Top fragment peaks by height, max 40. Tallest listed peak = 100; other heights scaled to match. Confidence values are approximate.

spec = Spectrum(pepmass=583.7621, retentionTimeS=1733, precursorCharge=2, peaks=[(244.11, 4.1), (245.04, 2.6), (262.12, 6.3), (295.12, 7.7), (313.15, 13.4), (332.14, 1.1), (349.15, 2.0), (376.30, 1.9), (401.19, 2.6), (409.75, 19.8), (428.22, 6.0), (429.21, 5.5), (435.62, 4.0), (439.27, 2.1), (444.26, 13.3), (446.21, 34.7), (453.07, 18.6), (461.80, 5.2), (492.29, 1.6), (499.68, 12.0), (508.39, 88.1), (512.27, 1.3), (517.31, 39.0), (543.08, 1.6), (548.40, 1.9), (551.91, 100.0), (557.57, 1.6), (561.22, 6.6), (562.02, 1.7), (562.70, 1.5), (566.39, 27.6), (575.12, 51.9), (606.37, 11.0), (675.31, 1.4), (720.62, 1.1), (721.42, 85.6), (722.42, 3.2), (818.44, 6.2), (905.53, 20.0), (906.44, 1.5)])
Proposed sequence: (+229.16)-DFNDPSQD (near certain)
Mods: a TMT 6/10/11-plex tag on the N-terminus
Precursor mass error: +0.5 ppm
Matched intensity: 39%
Backbone bonds with an ion: 5 of 7
Protein: Cytoplasmic aconitate hydratase (ACO1, P21399)
Organism: Homo sapiens
Observed mass: 1165.510 Da
Cleavage: one end was not made by the enzyme
Order not fixed by the main ion series: D1-F2, Q7-D8
Ion assignments: 262.12 (y2 +QD), 349.15 (y3 +S), 446.21 (y4 +P), 561.22 (y5 +D), 492.29 (b2 +(+229.16)-DF), 606.37 (b3 +N), 721.42 (b4 +D), 818.44 (b5 +P), 905.53 (b6 +S), 244.11 (y2-H2O), 428.22 (y4-H2O), 575.12 (precursor-H2O^2), 562.02 (y5 13C), 722.42 (b4 13C), 906.44 (b6 13C)

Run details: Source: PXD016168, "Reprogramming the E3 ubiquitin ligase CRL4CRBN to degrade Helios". Sample: Homo sapiens. Experimental condition: run type: fraction series; strain: Jurkat; material: cells; health: T-cell acute lymphoblastic leukemia cell line; time: 4 hours; tmt channels: vehicle (DMSO) x3, ALV1 1 µM, ALV2 1 µM; fraction: 15. Proteolysis was carried out with trypsin. Peptides were fragmented with CID and the spectra were recorded on Orbitrap Fusion Lumos. Fragment tolerance: 0.5 m/z.